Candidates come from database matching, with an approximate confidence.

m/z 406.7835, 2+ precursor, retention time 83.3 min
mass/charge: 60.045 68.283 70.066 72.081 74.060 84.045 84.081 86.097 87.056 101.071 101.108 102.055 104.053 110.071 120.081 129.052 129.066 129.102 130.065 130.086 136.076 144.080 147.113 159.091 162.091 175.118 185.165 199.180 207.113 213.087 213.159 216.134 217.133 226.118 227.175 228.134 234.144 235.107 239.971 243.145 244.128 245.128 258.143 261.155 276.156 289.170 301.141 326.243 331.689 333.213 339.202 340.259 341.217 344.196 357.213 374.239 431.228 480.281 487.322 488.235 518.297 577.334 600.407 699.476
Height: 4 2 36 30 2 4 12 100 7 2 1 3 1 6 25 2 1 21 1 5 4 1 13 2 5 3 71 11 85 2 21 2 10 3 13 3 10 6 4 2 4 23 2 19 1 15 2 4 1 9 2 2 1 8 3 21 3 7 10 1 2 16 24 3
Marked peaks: V immonium (72.081), K-NH3 immonium (84.081), L/I immonium (86.097), N immonium (87.056), K immonium (101.108), y1-H2O (129.102), y1-NH3 (130.086), y1 (147.113), a2 (185.165), LI-CO internal (199.180), b2 (213.159), LI internal (227.175), LN internal (228.134), y2-H2O (243.145), y2-NH3 (244.128), y2 (261.155), b3 (326.243), LIL internal (340.259), ILN internal (341.217), y3-NH3 (357.213), y3 (374.239), y4 (487.322), y5 (600.407), y6 (699.476)
Ranking:
* LVLILNK (98%)
Monoisotopic mass: 811.5531 Da | Mass error: -0.8 ppm | Share of listed intensity explained: 56% | Bond coverage: 6 of 6 | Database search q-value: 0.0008 | Observed mass: 811.552 Da

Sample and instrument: Species listed for the study: Homo sapiens and Mus musculus. Cleavage enzyme: trypsin. What were the spectra measured on? Q Exactive.